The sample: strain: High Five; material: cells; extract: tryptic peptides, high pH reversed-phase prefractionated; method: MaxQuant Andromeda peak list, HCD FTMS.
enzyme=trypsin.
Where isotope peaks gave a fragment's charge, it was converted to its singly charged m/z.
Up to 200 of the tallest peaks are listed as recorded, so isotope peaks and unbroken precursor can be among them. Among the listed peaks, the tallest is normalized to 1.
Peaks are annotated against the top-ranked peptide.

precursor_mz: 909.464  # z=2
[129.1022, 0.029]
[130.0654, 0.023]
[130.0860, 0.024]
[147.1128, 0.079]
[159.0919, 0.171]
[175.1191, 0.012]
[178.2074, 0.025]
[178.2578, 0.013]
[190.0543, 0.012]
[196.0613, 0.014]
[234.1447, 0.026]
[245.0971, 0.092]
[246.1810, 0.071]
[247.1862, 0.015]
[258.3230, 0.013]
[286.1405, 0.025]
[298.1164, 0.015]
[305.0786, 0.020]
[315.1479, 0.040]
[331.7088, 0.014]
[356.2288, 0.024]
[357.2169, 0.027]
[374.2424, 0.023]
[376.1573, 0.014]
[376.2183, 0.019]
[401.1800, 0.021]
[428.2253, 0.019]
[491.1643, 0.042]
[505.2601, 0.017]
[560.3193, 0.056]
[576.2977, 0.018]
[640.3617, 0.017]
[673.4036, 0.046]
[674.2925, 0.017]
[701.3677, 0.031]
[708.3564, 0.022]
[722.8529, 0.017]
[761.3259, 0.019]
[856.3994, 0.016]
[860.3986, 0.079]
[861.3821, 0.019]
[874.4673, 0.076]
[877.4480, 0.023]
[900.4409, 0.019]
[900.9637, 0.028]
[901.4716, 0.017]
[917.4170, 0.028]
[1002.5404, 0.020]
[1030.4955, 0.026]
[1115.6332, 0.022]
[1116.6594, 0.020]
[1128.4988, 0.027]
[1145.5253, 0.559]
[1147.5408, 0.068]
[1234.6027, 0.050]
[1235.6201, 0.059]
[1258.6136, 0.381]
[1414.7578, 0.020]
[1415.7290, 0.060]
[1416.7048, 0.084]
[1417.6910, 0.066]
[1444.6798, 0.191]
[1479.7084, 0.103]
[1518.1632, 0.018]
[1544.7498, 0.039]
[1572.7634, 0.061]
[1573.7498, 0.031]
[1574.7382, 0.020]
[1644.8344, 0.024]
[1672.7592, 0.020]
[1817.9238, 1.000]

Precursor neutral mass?
1816.913 Da, i.e. (m/z − 1.00728) × 2.

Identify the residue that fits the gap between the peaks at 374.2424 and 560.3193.
The peaks are 186.0769 apart, matching tryptophan (W) with residue mass 186.0793.

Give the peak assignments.
147.11: y1+
246.18: y2+
374.24: y3+
560.32: y4+
673.40: y5+
401.18: b3+
674.29: b5+
761.33: b6+
860.40: b7+
917.42: b8+
1030.50: b9+
1145.53: b10+
1258.61: b11+
1444.68: b12+
722.85: b12++
1572.76: b13+
129.10: y1-H2O+
130.09: y1-NH3+
356.23: y3-H2O+
357.22: y3-NH3+
1128.50: b10-NH3+
1416.70: a12+
1544.75: a13+
900.96: prec-NH3++
1817.92: prec+
286.14: int GLD
315.15: int WQ
159.09: Imm-W
247.19: y2+ 13C
901.47: prec-NH3++ 13C

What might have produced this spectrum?
RDELC[Carbamidomethyl]SVGLDLWQVK (near certain)

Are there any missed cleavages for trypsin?
Yes, 1: after R1.

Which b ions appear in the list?
b3, b5, b6, b7, b8, b9, b10, b11, b12 and b13.